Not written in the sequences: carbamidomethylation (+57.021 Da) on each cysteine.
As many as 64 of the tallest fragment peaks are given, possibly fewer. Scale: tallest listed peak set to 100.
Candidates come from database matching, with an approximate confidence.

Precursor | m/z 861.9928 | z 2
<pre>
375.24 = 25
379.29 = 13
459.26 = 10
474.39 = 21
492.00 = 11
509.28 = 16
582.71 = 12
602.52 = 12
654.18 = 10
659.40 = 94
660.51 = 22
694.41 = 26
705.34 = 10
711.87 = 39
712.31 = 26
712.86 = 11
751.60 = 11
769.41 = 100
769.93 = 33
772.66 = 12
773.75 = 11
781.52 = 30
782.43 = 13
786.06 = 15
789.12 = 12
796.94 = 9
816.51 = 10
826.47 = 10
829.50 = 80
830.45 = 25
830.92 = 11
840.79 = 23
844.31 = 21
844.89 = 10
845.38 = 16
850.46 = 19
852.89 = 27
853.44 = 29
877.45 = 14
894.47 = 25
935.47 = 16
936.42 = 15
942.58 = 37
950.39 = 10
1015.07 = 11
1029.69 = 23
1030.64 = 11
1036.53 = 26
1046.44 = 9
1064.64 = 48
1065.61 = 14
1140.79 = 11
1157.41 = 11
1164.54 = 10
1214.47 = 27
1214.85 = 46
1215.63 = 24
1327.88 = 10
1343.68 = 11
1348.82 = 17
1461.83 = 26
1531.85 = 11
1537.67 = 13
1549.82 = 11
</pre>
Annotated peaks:
  769.41 y15^2+
  659.40 y6
  829.50 y8
  1064.64 b11
  1214.85 y12
  942.58 y9
  781.52 b8
  852.89 prec-H2O^2+
  694.41 b7
  1461.83 b15
  830.45 y8 13C
  375.24 y3
  894.47 b9
  1029.69 y10
  660.51 y6 13C
  474.39 y4
  1348.82 b14
  509.28 b5
  1065.61 b11 13C
  877.45 b9-NH3
  379.29 b4-NH3
  782.43 b8 13C
  602.52 y5
  1030.64 y10 13C
  1531.85 b16-NH3
  1327.88 y13
  826.47 y16^2+
Peptide matches: {"ANPLIGQSLGLGQVLSR": 0.99}
Modifications: none | Elemental formula: C75H131N23O23 | Error: -4.5 ppm | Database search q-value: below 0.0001 | Protein match: RRM domain-containing protein (AB1Y20_012719, A0AB34ILL4) | Residues: 474-490 | Species: Prymnesium parvum | Order taken from the database: P3-L4, G6-Q7, G10-L11, S16-R17

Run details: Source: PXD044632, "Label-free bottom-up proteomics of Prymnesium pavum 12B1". Species sampled: Prymnesium parvum. Sample conditions: strain: 12B1; material: lyophilized cell pellet; extract: tryptic peptides (urea/SDS lysate). Protease: trypsin. Fragmentation was carried out by CID, with Orbitrap Fusion as the instrument. Fragment tolerance: 0.5 m/z.